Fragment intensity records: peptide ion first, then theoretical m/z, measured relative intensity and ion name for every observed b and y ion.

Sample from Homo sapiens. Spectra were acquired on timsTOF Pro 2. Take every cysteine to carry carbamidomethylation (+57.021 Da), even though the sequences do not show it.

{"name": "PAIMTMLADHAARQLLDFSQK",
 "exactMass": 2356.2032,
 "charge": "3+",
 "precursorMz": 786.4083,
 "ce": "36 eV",
 "data": [[282.181, 78, "b3"], [362.203, 8, "y3"], [413.222, 39, "b4"], [509.272, 38, "y4"], [514.269, 40, "b5"], [624.299, 20, "y5"], [645.310, 35, "b6"], [690.350, 23, "b13^2"], [707.383, 47, "y12^2"], [754.379, 52, "b14^2"], [758.394, 7, "b7"], [764.897, 47, "y13^2"], [800.416, 54, "y14^2"], [810.921, 61, "b15^2"], [829.431, 17, "b8"], [850.467, 19, "y7"], [856.958, 100, "y15^2"], [867.463, 12, "b16^2"], [922.478, 49, "y16^2"], [924.977, 42, "b17^2"], [973.002, 58, "y17^2"], [978.525, 14, "y8"], [998.511, 36, "b18^2"], [1038.522, 91, "y18^2"], [1095.064, 47, "y19^2"], [1106.056, 25, "b20^2"], [1130.583, 12, "y20^2"], [1134.627, 21, "y9"], [1413.760, 25, "y12"]]}

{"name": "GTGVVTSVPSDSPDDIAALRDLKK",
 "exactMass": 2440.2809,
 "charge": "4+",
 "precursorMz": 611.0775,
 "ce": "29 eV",
 "data": [[275.208, 38, "y2"], [315.166, 42, "b4"], [388.292, 16, "y3"], [414.235, 32, "b5"], [503.319, 14, "y4"], [515.282, 33, "b6"], [602.314, 33, "b7"], [629.362, 51, "y11^2"], [659.420, 24, "y5"], [677.888, 53, "y12^2"], [701.383, 70, "b8"], [721.404, 44, "y13^2"], [778.918, 46, "y14^2"], [798.436, 30, "b9"], [822.434, 75, "y15^2"], [870.960, 100, "y16^2"], [885.468, 31, "b10"], [914.578, 30, "y8"], [964.010, 47, "y18^2"], [1000.495, 22, "b11"], [1014.534, 36, "y19^2"], [1027.662, 26, "y9"], [1064.068, 25, "y20^2"], [1087.527, 22, "b12"], [1257.716, 18, "y11"]]}

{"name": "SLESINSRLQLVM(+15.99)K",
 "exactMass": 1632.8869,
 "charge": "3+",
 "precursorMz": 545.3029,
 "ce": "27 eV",
 "data": [[294.148, 38, "y2"], [330.166, 16, "b3"], [393.217, 25, "y3"], [417.198, 24, "b4"], [495.792, 21, "y8^2"], [552.813, 27, "y9^2"], [609.355, 20, "y10^2"], [652.871, 58, "y11^2"], [717.393, 100, "y12^2"], [747.443, 15, "y6"], [773.935, 31, "y13^2"], [887.458, 11, "b8"], [1000.542, 22, "b9"], [1128.601, 14, "b10"]]}

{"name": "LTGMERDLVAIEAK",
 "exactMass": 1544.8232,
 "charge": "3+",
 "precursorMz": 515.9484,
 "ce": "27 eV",
 "data": [[218.150, 22, "y2"], [272.160, 24, "b3"], [315.695, 37, "y6^2"], [347.193, 56, "y3"], [460.277, 21, "y4"], [507.801, 21, "y9^2"], [508.266, 32, "b9^2"], [531.314, 25, "y5"], [543.784, 14, "b10^2"], [572.322, 35, "y10^2"], [600.326, 20, "b11^2"], [630.382, 7, "y6"], [637.842, 47, "y11^2"], [664.848, 16, "b12^2"], [666.353, 35, "y12^2"], [700.366, 32, "b13^2"], [716.877, 100, "y13^2"], [743.466, 13, "y7"], [803.372, 14, "b7"], [858.493, 11, "y8"], [916.456, 13, "b8"], [1086.561, 13, "b10"]]}

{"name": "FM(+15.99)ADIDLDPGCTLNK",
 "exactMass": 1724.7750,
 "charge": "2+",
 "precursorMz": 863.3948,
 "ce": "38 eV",
 "data": [[295.111, 62, "b2"], [475.287, 35, "y4"], [481.175, 100, "b4"], [594.259, 22, "b5"], [709.286, 37, "b6"], [789.392, 100, "y7"], [822.370, 48, "b7"], [904.419, 31, "y8"], [937.397, 19, "b8"], [1017.503, 21, "y9"], [1132.530, 35, "y10"], [1360.641, 33, "y12"], [1431.678, 20, "y13"]]}

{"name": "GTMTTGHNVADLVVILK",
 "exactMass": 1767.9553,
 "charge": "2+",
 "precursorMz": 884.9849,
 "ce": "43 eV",
 "data": [[260.197, 100, "y2"], [373.281, 72, "y3"], [391.165, 42, "b4"], [472.349, 66, "y4"], [571.418, 54, "y5"], [684.502, 64, "y6"], [686.293, 70, "b7"], [800.336, 33, "b8"], [870.566, 62, "y8"], [899.404, 31, "b9"], [969.634, 73, "y9"], [970.441, 73, "b10"], [1083.677, 70, "y10"], [1085.468, 19, "b11"], [1198.552, 70, "b12"], [1277.758, 44, "y12"], [1297.620, 27, "b13"], [1396.689, 59, "b14"], [1479.853, 42, "y14"]]}

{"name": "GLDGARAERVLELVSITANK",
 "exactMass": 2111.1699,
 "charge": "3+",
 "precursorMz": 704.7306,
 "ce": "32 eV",
 "data": [[261.156, 33, "y2"], [332.193, 30, "y3"], [433.241, 41, "y4"], [463.744, 38, "b9^2"], [633.357, 22, "y6"], [634.341, 16, "b12^2"], [732.425, 8, "y7"], [740.418, 38, "b14^2"], [771.946, 31, "y14^2"], [783.934, 38, "b15^2"], [840.476, 43, "b16^2"], [845.509, 10, "y8"], [890.999, 27, "b17^2"], [926.480, 17, "b9"], [926.518, 93, "b18^2"], [974.552, 11, "y9"], [983.539, 100, "b19^2"]]}

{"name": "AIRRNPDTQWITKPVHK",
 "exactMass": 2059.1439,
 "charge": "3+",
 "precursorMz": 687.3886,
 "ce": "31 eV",
 "data": [[284.172, 83, "y2"], [383.240, 28, "y3"], [412.230, 25, "b7^2"], [480.293, 51, "y4"], [526.783, 87, "b9^2"], [676.365, 100, "b11^2"], [709.436, 61, "y6"], [790.936, 65, "b13^2"], [822.520, 53, "y7"], [823.453, 41, "b7"], [839.463, 44, "b14^2"], [888.997, 85, "b15^2"], [924.501, 63, "b8"], [957.526, 97, "b16^2"], [1237.705, 28, "y10"]]}

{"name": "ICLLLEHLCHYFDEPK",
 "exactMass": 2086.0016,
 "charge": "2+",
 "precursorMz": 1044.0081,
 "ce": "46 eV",
 "data": [[500.290, 31, "b4"], [742.417, 38, "b6"], [798.367, 99, "y6"], [879.476, 54, "b7"], [992.560, 25, "b8"], [1095.456, 100, "y8"], [1208.541, 25, "y9"], [1289.649, 68, "b10"], [1345.599, 69, "y10"]]}